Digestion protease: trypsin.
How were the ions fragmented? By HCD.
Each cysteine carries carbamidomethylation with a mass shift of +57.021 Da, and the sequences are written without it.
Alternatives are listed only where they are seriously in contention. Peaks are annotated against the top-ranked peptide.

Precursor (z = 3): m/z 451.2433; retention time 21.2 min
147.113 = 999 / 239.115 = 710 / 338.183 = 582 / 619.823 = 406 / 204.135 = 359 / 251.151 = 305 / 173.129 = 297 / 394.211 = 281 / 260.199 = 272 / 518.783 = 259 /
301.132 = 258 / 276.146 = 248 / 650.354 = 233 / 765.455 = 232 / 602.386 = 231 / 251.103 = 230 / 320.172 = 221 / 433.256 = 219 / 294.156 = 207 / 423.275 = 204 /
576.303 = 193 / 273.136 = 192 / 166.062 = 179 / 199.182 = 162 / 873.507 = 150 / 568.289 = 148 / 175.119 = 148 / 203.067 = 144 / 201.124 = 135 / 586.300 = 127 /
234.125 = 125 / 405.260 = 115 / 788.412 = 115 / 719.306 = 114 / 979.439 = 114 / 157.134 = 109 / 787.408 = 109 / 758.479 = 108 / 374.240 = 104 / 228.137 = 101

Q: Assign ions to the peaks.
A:
ion	m/z
y1	147.113
y10^2	619.823
a2	173.129
y2	260.199
y8^2	518.783
y9^2	576.303
y7	873.507
b2	201.124
b8	979.439
y6	758.479

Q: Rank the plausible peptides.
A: LSDYDKQELLK
ID confidence: near certain